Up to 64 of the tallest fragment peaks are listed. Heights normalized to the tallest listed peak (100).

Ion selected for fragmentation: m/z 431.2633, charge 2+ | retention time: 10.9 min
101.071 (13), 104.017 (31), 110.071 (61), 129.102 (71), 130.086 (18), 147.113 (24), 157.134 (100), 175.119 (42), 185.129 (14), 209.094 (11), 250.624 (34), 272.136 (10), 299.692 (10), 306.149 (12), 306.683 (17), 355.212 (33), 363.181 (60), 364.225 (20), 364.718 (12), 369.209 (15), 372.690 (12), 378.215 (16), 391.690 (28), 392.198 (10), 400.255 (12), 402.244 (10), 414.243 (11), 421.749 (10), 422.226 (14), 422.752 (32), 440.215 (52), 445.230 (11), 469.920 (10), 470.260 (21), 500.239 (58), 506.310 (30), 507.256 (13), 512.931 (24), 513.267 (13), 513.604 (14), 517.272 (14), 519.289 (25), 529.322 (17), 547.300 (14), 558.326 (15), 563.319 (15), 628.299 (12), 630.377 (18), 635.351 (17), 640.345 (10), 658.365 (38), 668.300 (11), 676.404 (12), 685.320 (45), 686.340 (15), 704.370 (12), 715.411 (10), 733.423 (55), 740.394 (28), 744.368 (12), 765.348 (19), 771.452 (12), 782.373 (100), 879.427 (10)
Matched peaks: 147.113 y1 +K, 400.255 y4 +GPV, 563.319 y5 +Y, 676.404 y6 +I, 733.423 y7 +G, 519.289 b5, 715.411 b7 +PV, 129.102 y1-H2O, 130.086 y1-NH3, 422.752 precursor-NH3^2+
Peptide: KGIYGPVK [90%]
PTMs: none
Theoretical neutral mass: 860.5120 Da
Mass error: +0.1 ppm
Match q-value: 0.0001
Species: Akkermansia muciniphila
Observed mass: 860.512 Da
Order not fixed by the main ion series: P6-V7
Likely also present: ALEKRPFPPGQHGMR, 4+, precursor 430.98. Ions: 175.119 y1, 185.129 b2, 363.181 y3, 500.239 y4, 628.299 y5, 685.320 y6, 782.373 y7, 879.427 y8

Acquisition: The sample analysed here came from Akkermansia muciniphila ATCC BAA-835. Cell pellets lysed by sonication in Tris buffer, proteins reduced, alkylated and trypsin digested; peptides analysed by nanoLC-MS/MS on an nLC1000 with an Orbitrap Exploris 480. Experimental condition: strain: MucT (ATCC BAA-835); material: cells; medium: basal medium; treatment: vehicle control; time: 21 h. Digestion was done with trypsin. Which instrument and fragmentation? Orbitrap Exploris 480 and HCD.